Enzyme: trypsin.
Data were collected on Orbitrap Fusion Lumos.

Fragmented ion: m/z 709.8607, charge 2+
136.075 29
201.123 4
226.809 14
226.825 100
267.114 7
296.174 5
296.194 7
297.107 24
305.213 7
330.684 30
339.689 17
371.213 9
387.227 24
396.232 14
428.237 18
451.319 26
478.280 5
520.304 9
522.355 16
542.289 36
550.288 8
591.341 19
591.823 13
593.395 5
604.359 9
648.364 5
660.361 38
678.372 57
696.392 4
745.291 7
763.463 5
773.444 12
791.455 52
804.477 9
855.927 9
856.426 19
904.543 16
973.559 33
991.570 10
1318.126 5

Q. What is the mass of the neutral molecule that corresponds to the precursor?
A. Applying (m/z − 1.00728) × 2 yields 1417.707 Da.

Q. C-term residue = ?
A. Aspartate [D].

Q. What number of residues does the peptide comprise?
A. Length: 10 residues.

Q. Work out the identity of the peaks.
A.
297.107  y2+
520.304  b2+
591.341  b3+
678.372  b4+
791.455  b5+
904.543  b6+
991.570  b7+
660.361  b4-H2O+
773.444  b5-H2O+
973.559  b7-H2O+
763.463  a5+
201.123  int. SL
136.075  imm. Y
305.213  cleaved tag

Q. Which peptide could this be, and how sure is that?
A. [TMTpro]-SQASLLSMYD
Reliability: high, 99%

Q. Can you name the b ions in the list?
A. b2, b3, b4, b5, b6 and b7.

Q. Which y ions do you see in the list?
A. y2.

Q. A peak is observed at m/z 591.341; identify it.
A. m/z 591.341 is identified as b3+, representing the first 3 residues (SQA), charge 1+.